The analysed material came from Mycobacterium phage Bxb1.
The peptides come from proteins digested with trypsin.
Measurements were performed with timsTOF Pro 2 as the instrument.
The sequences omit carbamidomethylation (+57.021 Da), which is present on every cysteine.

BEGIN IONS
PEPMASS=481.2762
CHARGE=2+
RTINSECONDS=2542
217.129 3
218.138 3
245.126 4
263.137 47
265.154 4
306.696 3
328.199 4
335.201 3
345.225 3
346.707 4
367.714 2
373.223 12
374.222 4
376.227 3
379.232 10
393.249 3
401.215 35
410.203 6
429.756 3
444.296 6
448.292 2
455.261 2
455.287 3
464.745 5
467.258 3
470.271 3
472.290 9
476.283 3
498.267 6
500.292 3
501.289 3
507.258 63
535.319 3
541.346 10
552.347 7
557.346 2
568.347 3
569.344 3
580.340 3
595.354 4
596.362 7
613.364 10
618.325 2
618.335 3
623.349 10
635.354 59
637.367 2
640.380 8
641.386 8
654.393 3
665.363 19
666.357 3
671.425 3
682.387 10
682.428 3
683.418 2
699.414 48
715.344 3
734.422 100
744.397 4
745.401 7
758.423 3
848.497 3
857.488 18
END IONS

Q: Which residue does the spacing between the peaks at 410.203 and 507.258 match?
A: The difference is 97.055, which corresponds to proline (P), residue mass 97.053.

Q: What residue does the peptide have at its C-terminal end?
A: Phenylalanine (F).

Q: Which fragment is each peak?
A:
m/z 263.137: y2
m/z 410.203: y3
m/z 507.258: y4
m/z 635.354: y5
m/z 734.422: y6
m/z 367.714: y6^2
m/z 552.347: b5
m/z 699.414: b6
m/z 245.126: y2-H2O
m/z 618.325: y5-NH3
m/z 535.319: b5-NH3
m/z 682.387: b6-NH3
m/z 671.425: a6
m/z 373.223: int KPF
m/z 470.271: int KPFP
m/z 472.290: int VKPF

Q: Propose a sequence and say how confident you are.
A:
* NIVKPFPF (prob. 0.99)

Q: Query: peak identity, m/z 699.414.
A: m/z 699.414 is assigned as b6, that is, the first 6 residues (NIVKPF), charge 1+.